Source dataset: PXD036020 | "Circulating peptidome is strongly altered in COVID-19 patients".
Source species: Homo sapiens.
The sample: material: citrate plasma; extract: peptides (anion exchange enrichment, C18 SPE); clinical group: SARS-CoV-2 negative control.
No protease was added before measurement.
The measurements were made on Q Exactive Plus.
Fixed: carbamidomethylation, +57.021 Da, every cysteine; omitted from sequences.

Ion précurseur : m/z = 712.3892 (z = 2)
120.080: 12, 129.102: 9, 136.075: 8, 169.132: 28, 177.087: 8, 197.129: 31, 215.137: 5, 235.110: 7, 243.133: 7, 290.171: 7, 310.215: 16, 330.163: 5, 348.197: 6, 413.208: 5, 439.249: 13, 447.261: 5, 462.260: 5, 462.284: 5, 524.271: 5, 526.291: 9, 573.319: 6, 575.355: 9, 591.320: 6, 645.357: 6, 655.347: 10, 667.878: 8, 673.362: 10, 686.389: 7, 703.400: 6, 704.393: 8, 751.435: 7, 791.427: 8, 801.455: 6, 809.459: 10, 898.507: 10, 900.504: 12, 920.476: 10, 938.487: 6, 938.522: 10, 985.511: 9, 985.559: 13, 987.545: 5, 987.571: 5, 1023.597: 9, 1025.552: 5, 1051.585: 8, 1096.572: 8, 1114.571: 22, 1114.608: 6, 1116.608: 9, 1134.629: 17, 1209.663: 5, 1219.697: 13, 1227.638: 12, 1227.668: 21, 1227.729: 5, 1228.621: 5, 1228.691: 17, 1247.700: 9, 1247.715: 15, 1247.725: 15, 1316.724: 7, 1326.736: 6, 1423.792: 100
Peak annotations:
177.087 → y2 +SA
290.171 → y3 +L
524.271 → y5 +SF
751.435 → y7 +KV
898.507 → y8 +F
1114.571 → y10 +ES
1227.668 → y11 +L
1326.736 → y12 +V
197.129 → b2 +PV
310.215 → b3 +L
439.249 → b4 +E
526.291 → b5 +S
673.362 → b6 +F
801.455 → b7 +K
900.504 → b8 +V
987.545 → b9 +S
1134.629 → b10 +F
1247.700 → b11 +L
667.878 → b12^2+ +S
1096.572 → y10-H2O
1209.663 → y11-H2O
655.347 → b6-H2O
1116.608 → b10-H2O
1316.724 → b12-H2O
169.132 → a2
703.400 → p-H2O^2+
1423.792 → p
235.110 → internal SF
243.133 → internal LE
447.261 → internal VSFL
120.080 → imm F
Suggested sequence: PVLESFKVSFLSA
Confidence in the match: high
Could also be: none
PTMs: none
Chemical formula: C68H106N14O19
Backbone bonds with an ion: 12 of 12
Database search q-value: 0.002
Protein match: Apolipoprotein A-I (APOA1, P02647)
Organism: Homo sapiens
Observed mass: 1422.764 Da
Residues whose order the peaks leave open: none